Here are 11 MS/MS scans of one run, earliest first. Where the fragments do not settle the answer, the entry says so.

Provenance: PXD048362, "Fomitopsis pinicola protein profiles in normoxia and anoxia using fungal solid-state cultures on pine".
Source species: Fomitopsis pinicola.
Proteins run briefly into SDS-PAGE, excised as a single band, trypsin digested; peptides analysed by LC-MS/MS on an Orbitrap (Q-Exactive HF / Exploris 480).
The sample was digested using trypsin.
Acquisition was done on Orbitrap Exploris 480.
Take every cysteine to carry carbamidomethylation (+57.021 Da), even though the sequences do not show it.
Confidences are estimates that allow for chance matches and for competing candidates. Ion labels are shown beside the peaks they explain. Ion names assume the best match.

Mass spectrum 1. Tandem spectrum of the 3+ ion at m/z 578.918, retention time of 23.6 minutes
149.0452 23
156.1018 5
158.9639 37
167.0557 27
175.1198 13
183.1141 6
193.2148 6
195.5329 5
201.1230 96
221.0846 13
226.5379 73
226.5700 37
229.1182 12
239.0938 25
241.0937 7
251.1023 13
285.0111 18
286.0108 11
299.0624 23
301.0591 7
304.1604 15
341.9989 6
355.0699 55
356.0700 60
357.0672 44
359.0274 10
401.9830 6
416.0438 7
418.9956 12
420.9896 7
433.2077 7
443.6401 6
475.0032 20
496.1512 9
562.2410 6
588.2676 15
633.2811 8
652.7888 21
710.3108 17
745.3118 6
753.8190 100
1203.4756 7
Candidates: no confident match
Observed mass: 1733.732 Da

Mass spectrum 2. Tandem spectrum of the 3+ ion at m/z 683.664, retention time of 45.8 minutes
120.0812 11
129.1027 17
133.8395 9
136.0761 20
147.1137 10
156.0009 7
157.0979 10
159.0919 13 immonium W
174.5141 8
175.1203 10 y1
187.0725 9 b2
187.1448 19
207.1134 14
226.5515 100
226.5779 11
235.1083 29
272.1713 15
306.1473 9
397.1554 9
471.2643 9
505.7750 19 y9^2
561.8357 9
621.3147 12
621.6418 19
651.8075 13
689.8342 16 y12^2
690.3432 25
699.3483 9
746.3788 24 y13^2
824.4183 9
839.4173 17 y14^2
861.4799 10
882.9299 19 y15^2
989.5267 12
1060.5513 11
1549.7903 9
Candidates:
#1 ADPSWLCAHPAPGLEDRR via the M+1 peak (0.90)
Monoisotopic mass: 2046.9694 Da
Observed mass: 2047.970 Da (M+1 peak)
Residues whose order the peaks leave open: A1-D2, C7-H9, P10-R17

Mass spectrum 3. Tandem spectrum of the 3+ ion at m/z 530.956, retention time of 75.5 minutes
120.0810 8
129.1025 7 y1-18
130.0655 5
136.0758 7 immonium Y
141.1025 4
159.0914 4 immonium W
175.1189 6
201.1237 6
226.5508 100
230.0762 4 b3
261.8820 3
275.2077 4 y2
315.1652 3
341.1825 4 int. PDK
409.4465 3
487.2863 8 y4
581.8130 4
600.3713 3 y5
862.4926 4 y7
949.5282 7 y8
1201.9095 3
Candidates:
#1 GGDILWSYVLPDKK (0.90)
Monoisotopic mass: 1589.8453 Da
Observed mass: 1589.846 Da
Termini: one end was not made by the enzyme
Residues whose order the peaks leave open: G1-D3, I4-W6, Y8-V9, P11-D12

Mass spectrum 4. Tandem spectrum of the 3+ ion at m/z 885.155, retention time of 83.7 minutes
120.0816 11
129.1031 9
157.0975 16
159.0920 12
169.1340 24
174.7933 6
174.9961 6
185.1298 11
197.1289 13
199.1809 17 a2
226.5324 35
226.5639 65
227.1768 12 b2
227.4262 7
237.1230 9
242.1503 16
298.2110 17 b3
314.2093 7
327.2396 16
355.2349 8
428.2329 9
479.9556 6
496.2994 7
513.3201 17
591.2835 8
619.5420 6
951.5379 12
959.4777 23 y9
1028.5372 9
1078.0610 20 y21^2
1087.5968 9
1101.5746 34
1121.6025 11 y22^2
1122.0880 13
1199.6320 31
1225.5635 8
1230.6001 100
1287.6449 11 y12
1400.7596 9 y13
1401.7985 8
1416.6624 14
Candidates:
#1 LLALSPSAASEIVLAEKPAITTDADR via the M+1 peak (0.90)
Monoisotopic mass: 2651.4382 Da
Observed mass: 2652.443 Da (M+1 peak)
Residues whose order the peaks leave open: P6-V13, A15-K17, P18-R26

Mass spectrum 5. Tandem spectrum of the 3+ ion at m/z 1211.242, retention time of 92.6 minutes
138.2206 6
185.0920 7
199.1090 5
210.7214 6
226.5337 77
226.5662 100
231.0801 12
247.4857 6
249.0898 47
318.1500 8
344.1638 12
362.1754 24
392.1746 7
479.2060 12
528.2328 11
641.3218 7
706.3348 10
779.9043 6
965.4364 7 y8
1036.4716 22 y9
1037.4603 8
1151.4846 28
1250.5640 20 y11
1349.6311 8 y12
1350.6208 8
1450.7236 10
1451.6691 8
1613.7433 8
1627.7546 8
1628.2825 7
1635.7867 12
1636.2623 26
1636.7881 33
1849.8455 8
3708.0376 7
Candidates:
#1 M(+15.99)TLPETDALLEQQKQDFYNVVDACLQVSACK via the M+1 peak (0.55)
Observed mass: 3630.704 Da (M+1 peak)

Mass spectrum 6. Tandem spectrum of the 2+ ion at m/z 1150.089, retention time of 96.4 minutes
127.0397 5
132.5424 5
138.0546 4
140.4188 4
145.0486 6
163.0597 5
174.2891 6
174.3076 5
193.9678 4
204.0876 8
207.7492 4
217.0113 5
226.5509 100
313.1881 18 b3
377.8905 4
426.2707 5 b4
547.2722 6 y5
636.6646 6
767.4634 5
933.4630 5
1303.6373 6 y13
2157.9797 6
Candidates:
#1 LAQLVEDNIDALASVEALDN(+0.98)GK (0.55)
Observed mass: 2298.163 Da

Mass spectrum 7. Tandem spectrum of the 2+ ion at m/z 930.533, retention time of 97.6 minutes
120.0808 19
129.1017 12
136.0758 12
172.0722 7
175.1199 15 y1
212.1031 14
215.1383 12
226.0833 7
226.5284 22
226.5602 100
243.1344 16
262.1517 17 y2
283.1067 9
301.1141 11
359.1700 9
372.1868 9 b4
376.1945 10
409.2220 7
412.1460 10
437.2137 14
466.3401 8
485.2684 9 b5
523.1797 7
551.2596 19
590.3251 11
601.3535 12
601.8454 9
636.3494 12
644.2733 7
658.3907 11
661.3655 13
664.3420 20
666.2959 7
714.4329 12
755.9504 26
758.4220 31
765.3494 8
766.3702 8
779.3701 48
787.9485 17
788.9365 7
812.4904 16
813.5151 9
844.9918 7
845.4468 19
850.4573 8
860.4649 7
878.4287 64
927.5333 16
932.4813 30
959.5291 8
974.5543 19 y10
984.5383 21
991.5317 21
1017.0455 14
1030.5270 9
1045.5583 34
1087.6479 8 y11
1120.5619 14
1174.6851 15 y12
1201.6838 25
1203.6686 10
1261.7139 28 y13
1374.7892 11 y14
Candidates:
#1 AGKDLISSLASGLLTIGSR via the M+1 peak (0.90)
Monoisotopic mass: 1858.0524 Da
Observed mass: 1859.051 Da (M+1 peak)
Residues whose order the peaks leave open: A1-D4, A10-G17

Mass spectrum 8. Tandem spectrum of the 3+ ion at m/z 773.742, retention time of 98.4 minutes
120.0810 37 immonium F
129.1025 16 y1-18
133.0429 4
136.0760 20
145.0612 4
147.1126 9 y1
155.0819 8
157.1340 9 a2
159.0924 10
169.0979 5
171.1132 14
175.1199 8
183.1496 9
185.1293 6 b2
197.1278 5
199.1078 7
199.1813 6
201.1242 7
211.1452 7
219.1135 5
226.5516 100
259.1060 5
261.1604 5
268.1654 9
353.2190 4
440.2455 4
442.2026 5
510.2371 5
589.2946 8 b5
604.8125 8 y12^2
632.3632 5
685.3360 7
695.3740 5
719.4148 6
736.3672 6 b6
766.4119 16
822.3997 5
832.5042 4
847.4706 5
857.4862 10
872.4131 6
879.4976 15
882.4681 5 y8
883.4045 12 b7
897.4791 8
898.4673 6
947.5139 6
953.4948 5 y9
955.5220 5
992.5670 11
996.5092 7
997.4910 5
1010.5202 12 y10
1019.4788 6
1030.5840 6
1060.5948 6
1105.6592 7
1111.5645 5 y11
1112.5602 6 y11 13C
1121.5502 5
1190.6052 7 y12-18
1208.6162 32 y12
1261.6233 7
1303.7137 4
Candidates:
#1 LAFQEFM(+15.99)LLPTGASSFTEALK via the M+2 peak (0.90)
Monoisotopic mass: 2316.1712 Da
Observed mass: 2318.204 Da (M+2 peak)
Residues whose order the peaks leave open: L1-A2, F3-E5, S14-L20

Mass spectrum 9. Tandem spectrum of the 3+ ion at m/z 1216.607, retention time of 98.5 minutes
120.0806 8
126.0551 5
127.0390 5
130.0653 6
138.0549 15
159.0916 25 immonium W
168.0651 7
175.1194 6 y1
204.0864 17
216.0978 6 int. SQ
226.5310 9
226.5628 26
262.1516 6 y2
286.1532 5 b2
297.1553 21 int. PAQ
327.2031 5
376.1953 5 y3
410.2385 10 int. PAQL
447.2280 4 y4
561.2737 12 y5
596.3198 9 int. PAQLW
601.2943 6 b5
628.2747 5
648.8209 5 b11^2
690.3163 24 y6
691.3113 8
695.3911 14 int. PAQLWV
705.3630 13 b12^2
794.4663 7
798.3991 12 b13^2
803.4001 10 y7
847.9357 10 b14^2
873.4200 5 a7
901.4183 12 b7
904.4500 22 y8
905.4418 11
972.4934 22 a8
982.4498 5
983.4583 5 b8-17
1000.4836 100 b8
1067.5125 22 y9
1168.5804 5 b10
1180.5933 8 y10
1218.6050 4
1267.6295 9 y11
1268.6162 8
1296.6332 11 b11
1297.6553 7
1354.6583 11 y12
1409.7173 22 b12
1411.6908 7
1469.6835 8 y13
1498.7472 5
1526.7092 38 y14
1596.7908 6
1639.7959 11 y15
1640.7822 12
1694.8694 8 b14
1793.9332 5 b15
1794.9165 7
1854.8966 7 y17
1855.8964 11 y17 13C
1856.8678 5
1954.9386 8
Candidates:
#1 R(+14.02)DLSDNWVPAQLWVVSQIGDSSLYTIENANSR (0.45)
#2 RD(+14.02)LSDNWVPAQLWVVSQIGDSSLYTIENANSR (0.35)
#3 RDLSD(+14.02)NWVPAQLWVVSQIGDSSLYTIENANSR (0.10)
These differ only in where the modification sits.
Observed mass: 3646.799 Da

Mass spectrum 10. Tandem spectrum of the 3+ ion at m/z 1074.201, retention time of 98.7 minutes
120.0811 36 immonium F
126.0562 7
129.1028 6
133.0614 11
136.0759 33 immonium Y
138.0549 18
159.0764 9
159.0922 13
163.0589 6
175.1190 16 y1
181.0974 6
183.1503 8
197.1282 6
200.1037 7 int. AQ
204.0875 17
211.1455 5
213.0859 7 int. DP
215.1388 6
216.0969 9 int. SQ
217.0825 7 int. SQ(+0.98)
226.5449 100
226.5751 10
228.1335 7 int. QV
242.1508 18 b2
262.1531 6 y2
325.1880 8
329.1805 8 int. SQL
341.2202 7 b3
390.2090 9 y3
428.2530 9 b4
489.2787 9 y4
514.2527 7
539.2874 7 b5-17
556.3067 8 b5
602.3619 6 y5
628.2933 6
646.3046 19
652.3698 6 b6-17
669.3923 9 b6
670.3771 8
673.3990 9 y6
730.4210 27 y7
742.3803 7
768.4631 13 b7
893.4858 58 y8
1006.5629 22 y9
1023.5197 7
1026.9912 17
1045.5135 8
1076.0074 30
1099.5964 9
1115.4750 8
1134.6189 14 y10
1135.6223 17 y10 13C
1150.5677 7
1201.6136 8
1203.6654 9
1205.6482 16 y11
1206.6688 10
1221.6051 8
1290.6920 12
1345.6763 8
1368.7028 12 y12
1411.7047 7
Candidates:
#1 IQVSQLVSQ(+0.98)DPYTEDFYAQIYGALVQSR via the M+1 peak (0.85)
Monoisotopic mass: 3218.5772 Da
Observed mass: 3219.581 Da (M+1 peak)
Residues whose order the peaks leave open: I1-Q2, S8-F16

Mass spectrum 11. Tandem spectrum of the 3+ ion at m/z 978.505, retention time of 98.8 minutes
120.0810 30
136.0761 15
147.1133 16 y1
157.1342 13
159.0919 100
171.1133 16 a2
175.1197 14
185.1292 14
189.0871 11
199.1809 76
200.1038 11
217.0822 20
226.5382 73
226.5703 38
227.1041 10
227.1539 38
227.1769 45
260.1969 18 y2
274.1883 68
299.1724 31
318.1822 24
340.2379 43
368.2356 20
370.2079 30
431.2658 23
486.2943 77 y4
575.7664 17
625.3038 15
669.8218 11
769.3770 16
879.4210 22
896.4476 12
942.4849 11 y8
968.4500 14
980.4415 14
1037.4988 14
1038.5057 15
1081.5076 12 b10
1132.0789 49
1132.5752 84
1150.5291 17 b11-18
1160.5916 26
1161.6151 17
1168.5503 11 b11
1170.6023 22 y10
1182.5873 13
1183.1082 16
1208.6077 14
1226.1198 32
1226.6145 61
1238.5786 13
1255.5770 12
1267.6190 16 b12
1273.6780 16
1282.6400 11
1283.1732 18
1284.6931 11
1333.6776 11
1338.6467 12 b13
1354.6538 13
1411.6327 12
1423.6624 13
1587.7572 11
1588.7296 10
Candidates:
#1 PTTPPDETEISVAQAIIDLENNVPELK (0.90)
Monoisotopic mass: 2932.4917 Da
Observed mass: 2932.493 Da
Termini: one end was not made by the enzyme
Residues whose order the peaks leave open: P1-I10, Q14-I17, D18-L19, E20-V23, P24-E25